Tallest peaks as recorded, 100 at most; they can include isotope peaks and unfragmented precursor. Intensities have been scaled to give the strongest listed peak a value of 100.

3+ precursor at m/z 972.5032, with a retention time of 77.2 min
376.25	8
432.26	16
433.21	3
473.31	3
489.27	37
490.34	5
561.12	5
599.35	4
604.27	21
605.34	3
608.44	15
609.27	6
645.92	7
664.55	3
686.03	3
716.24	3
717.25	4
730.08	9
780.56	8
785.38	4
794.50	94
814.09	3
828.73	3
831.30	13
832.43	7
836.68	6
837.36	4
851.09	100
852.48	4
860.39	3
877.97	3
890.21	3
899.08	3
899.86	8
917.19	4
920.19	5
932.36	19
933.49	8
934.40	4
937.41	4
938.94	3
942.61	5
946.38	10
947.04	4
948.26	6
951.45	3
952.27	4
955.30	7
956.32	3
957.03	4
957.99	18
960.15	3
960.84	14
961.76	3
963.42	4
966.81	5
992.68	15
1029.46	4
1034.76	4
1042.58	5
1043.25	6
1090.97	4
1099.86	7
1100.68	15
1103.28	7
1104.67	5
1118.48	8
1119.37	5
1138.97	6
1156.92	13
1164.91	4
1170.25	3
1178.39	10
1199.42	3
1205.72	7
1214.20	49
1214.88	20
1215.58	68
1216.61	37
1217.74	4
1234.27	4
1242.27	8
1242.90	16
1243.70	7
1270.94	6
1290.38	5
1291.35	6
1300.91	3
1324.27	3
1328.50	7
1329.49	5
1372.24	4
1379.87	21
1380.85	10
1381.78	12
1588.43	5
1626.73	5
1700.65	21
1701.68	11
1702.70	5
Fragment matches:
- 376.25: y1 +K[TMT6plex]
- 489.27: y2 +L
- 604.27: y3 +D
- 717.25: y4 +I
- 831.30: y5 +N
- 932.36: y6 +T
- 1118.48: y7 +W
- 1215.58: y8 +P
- 608.44: y8++
- 1178.39: y19++
- 1242.90: y20++ +E
- 432.26: b2 +[TMT6plex]-SD
- 561.12: b3 +E
- 1290.38: b10
- 730.08: b12++ +PA
- 794.50: b13++ +E
- 1700.65: b14 +L
- 851.09: b14++
- 899.86: b15++ +P
- 992.68: b16++ +W
- 1156.92: b19++ +TNI
- 1214.20: b20++ +D
- 433.21: b2 isotope
- 490.34: y2 isotope
- 605.34: y3 isotope
- 832.43: y5 isotope
- 933.49: y6 isotope
- 1119.37: y7 isotope
- 1216.61: y8 isotope
- 1701.68: b14 isotope
Match: [TMT6plex]-SDEC[Carbamidomethyl]RGPASTPAELPWTNIDLK[TMT6plex]
P(correct): 0.99
Mods: a TMT 6/10/11-plex tag on the N-terminus, carbamidomethylation on C4 and a TMT 6/10/11-plex tag on K22; Formula: C121[13C]8H205N31[15N]2O41S; Theoretical neutral mass: 2914.4901 Da; Mass error: -0.8 ppm; Bonds covered: 13 of 21; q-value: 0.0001; From protein: Tectonin beta-propeller repeat-containing protein 1 (Tecpr1, Q80VP0); Position in protein: 477-498; Species: Mus musculus; Observed mass: 2914.488 Da

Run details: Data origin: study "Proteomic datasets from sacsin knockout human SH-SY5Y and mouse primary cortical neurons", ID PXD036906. In terms of species, the sample is from Mus musculus. Protein cleavage by trypsin. Precursors were fragmented using CID. The fragment scans are low resolution (about ±0.5 m/z).